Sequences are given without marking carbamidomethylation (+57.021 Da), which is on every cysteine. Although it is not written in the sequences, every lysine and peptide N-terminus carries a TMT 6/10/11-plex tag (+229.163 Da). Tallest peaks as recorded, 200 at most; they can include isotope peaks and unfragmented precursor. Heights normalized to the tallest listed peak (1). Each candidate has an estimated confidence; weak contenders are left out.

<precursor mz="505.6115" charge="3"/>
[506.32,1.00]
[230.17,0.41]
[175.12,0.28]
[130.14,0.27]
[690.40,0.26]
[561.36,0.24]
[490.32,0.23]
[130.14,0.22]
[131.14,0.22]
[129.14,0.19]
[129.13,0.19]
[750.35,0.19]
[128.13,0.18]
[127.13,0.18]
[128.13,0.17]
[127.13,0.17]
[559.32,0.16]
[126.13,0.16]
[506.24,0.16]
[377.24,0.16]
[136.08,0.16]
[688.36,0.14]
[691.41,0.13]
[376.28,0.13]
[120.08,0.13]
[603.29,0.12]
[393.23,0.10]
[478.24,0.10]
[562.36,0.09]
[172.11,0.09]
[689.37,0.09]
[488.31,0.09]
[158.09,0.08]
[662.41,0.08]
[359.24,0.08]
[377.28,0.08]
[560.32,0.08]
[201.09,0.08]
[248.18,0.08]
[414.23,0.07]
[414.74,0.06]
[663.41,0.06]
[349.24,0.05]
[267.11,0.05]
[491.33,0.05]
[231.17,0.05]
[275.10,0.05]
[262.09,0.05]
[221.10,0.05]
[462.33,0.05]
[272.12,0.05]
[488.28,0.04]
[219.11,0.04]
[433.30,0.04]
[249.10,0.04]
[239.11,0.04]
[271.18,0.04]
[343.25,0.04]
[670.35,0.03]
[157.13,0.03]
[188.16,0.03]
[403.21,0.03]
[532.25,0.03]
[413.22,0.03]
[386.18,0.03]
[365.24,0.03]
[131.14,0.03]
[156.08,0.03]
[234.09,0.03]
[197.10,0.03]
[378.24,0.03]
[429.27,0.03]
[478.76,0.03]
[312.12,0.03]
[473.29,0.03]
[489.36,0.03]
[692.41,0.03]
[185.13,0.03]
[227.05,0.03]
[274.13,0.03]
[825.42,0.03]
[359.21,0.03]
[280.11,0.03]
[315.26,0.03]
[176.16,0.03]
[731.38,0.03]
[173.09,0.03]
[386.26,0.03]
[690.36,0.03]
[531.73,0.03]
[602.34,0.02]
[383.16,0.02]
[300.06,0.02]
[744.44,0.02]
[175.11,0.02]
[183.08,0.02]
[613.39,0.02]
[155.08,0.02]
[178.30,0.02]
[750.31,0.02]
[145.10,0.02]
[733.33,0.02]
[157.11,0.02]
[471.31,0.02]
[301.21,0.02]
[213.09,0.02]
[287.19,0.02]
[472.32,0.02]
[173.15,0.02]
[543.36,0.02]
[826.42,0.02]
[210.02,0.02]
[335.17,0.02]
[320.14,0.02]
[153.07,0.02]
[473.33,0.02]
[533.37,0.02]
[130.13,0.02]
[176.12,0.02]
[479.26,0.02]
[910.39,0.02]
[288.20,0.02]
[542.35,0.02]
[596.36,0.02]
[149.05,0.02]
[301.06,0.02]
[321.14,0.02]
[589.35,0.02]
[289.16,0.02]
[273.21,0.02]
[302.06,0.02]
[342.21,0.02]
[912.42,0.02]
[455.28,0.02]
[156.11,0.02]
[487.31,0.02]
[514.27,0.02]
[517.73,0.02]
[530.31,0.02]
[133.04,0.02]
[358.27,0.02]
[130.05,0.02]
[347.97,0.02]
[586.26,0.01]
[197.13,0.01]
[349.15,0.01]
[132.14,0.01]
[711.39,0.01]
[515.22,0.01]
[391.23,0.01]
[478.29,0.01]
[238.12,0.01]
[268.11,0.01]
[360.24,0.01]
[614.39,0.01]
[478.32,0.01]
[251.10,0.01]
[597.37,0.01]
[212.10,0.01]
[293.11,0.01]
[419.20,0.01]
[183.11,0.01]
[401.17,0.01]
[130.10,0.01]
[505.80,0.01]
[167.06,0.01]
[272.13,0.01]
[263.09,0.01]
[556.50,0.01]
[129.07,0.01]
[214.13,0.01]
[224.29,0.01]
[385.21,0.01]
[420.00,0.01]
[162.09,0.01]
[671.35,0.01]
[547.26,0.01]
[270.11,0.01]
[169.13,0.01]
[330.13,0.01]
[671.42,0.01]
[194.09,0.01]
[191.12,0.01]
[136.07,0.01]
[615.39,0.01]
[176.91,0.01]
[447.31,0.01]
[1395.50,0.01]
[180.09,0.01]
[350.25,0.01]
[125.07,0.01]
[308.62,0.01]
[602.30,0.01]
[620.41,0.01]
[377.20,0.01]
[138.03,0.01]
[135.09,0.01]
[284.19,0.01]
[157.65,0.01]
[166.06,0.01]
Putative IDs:
1. FLAEHEAEALR (0.99)
Mods: only the fixed ones | Elemental formula: C65[13C]4H108N17[15N]O20 | Error: +2.3 ppm | Intensity explained: 53% | Bond coverage: 10 of 10 | Source protein: Nesprin-1 (Syne1, Q6ZWR6) | Species: Mus musculus | Stretches of unproven order: none
Matched peaks:
| m/z | ion |
|---|---|
| 120.08 | immonium F |
| 126.13 | tag reporter |
| 127.13 | tag reporter |
| 127.13 | tag reporter |
| 128.13 | tag reporter |
| 128.13 | tag reporter |
| 129.13 | tag reporter |
| 129.14 | tag reporter |
| 130.13 | tag reporter |
| 130.14 | tag reporter |
| 130.14 | tag reporter |
| 131.14 | tag reporter |
| 131.14 | tag reporter |
| 132.14 | tag reporter M+1 |
| 157.11 | y1-18 |
| 158.09 | y1-17 |
| 175.12 | y1 |
| 176.12 | y1 M+1 |
| 230.17 | tag ion |
| 231.17 | tag ion M+1 |
| 271.18 | y2-17 |
| 272.12 | internal AEA |
| 288.20 | y2 |
| 312.12 | internal EAE-18 |
| 330.13 | internal EAE |
| 342.21 | y3-17 |
| 349.24 | a1 |
| 350.25 | a1 M+1 |
| 359.24 | y3 |
| 360.24 | y3 M+1 |
| 377.24 | b1 |
| 378.24 | b1 M+1 |
| 385.21 | internal AEAL |
| 401.17 | internal EAEA |
| 413.22 | y7(2+) |
| 414.23 | b5(2+) |
| 414.74 | b5(2+) M+1 |
| 462.33 | a2 |
| 478.76 | b6(2+) |
| 479.26 | b6(2+) M+1 |
| 488.28 | y4 |
| 490.32 | b2 |
| 491.33 | b2 M+1 |
| 514.27 | b7(2+) |
| 533.37 | a3 |
| 559.32 | y5 |
| 560.32 | y5 M+1 |
| 561.36 | b3 |
| 562.36 | b3 M+1 |
| 662.41 | a4 |
| 663.41 | a4 M+1 |
| 670.35 | y6-18 |
| 671.35 | y6-18 M+1 |
| 688.36 | y6 |
| 689.37 | y6 M+1 |
| 690.40 | b4 |
| 691.41 | b4 M+1 |
| 692.41 | b4 M+2 |
| 825.42 | y7 |
| 826.42 | y7 M+1 |

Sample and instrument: This sample is of Mus musculus origin. The sample: material: spinal cord, Triton X-100 insoluble fraction; extract: 0.5% Triton X-100 insoluble fraction. Proteins were digested with trypsin. MS/MS acquired on Orbitrap Fusion Lumos.